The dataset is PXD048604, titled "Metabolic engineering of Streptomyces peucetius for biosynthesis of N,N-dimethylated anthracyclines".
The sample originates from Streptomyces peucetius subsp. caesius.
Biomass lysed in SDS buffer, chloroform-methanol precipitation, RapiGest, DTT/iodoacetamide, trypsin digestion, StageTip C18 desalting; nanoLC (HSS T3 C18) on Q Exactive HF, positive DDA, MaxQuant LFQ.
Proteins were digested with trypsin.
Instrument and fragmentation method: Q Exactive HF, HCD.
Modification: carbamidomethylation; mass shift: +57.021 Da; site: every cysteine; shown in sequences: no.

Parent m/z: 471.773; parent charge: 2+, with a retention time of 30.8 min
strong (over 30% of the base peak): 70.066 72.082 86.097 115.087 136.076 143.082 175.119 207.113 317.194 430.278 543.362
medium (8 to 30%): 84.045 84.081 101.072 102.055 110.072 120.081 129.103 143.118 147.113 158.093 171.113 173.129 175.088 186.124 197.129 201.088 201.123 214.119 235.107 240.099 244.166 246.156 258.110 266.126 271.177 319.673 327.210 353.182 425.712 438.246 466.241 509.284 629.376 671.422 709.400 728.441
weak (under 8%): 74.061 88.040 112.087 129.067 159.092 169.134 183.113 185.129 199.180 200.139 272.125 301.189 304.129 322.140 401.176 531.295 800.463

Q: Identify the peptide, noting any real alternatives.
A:
#1 AAEQLLAAR	secure

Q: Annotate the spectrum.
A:
- 84.045: immonium E-H2O
- 86.097: immonium L/I
- 101.072: immonium Q
- 102.055: immonium E
- 112.087: immonium R-NH3
- 115.087: a2
- 143.082: b2
- 158.093: y1-NH3
- 175.119: y1
- 246.156: y2
- 272.125: b3
- 317.194: y3
- 430.278: y4
- 543.362: y5
- 671.422: y6
- 800.463: y7

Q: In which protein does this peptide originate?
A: Tetratricopeptide repeat protein (OGH68_08590, A0ABY6I3H5), residues 15 to 23.

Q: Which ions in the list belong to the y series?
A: y1, y2, y3, y4, y5, y6 and y7.

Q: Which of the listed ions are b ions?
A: b2 and b3.